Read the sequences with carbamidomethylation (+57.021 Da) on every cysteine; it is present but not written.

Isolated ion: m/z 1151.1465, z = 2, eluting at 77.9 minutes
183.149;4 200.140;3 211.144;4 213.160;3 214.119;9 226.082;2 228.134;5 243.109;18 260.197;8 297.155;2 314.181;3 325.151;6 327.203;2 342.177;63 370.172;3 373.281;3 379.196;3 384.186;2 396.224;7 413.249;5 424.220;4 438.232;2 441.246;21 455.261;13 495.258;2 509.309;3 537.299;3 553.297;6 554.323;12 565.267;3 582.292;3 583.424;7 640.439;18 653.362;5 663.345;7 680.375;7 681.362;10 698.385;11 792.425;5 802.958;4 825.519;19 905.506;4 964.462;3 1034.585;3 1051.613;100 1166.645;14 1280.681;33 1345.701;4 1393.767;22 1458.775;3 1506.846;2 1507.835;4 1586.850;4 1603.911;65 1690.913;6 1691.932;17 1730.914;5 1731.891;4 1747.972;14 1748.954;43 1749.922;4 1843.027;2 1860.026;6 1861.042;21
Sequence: VNQVLGSPIINDPEGQGPLILK
Conf.: 99%
Precursor error: +1.9 ppm
Explained intensity: 79%
Protein's organism: Sordaria macrospora
Residues the ladder does not order: V1-N2, G6-S7, P13-E14, G15-Q16, P18-L19, L21-K22
Annotated peaks:
183.149 → int(PI-CO)
200.140 → int(QV-CO)
211.144 → int(PI)
213.160 → int(VL)
214.119 → b2
228.134 → int(QV)
243.109 → int(NQ)
260.197 → y2
314.181 → a3
325.151 → b3-NH3
342.177 → b3
373.281 → y3
396.224 → int(QGPL)
413.249 → a4
424.220 → b4-NH3
441.246 → b4
455.261 → int(NQVL)
537.299 → b5-NH3
553.297 → int(PIIND)
554.323 → b5
583.424 → y5
640.439 → y6
680.375 → b7-H2O
681.362 → b7-NH3
698.385 → b7
825.519 → y8
1034.585 → y10-NH3
1051.613 → y10
1166.645 → y11
1280.681 → y12
1393.767 → y13
1458.775 → b14-H2O
1506.846 → y14
1603.911 → y15
1730.914 → y17-NH3
1747.972 → y17
1843.027 → y18-H2O
1861.042 → y18

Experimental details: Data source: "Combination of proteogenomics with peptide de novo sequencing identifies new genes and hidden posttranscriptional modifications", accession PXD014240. The analysed material came from Sordaria macrospora. The digest was prepared with trypsin.